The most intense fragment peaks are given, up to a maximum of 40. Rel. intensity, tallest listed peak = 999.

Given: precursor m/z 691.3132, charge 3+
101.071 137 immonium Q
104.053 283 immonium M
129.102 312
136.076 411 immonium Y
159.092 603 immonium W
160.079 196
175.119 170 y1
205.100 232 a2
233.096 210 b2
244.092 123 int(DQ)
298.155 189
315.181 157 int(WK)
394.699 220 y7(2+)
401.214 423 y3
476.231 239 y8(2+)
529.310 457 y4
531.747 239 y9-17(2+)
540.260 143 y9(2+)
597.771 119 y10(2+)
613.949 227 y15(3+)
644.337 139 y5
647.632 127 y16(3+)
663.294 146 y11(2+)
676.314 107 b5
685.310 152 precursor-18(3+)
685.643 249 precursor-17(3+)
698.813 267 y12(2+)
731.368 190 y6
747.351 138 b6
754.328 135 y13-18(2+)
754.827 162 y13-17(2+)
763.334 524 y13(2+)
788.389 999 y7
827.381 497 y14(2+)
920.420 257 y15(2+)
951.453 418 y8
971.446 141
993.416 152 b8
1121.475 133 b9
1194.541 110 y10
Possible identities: {"MTWKEAMDQYGSDKPER": "very strong, 99%"}
PTMs: none | Formula: C88H134N24O30S2 | Monoisotopic mass: 2070.9139 Da | Precursor error: +1.9 ppm | Share of listed intensity explained: 92% | Bond coverage: 15 of 16

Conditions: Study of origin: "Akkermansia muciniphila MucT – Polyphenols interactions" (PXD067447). The analysed material came from Akkermansia muciniphila ATCC BAA-835. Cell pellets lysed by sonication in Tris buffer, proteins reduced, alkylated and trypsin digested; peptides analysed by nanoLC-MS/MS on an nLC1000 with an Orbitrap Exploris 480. Digestion of the proteins employed trypsin. The mass spectrometer used was Orbitrap Exploris 480, with HCD as the fragmentation method.